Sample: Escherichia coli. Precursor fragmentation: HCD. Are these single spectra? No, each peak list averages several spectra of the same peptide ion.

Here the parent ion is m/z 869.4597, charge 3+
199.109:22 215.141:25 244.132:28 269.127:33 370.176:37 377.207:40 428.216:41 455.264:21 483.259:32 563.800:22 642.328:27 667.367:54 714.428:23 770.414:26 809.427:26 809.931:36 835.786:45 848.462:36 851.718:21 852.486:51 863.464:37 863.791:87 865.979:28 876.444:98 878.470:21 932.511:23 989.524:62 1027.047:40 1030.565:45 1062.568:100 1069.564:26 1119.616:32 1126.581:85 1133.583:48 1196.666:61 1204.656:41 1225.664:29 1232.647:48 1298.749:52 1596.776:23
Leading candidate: TPGNIAAIRPM[+15.9949]KDGVIADFFVTEK [90%]
PTMs: oxidation on M11; Monoisotopic mass: 2605.3574 Da; Bonds covered: 9 of 23; From protein: Cell shape-determining protein MreB (mreB, P0A9X4); Residues: 66-89; Organism: Escherichia coli; Order not fixed by the main ion series: G3-N4, A7-D13, G14-V15, I16-D18, F19-V21, T22-K24
Labelled peaks:
- b2, 199.109
- int PGN, 269.127
- b4, 370.176
- y3, 377.207
- a5, 455.264
- b5, 483.259
- y6, 770.414
- y23 3+, 835.786
- b17-H2O 2+, 852.486
- precursor-H2O 3+, 863.464
- precursor-NH3 3+, 863.791
- y18 2+, 1027.047
- y19-CH4SO 2+, 1030.565
- y19 2+, 1062.568
- y9, 1069.564
- y22 2+, 1204.656
- y11, 1225.664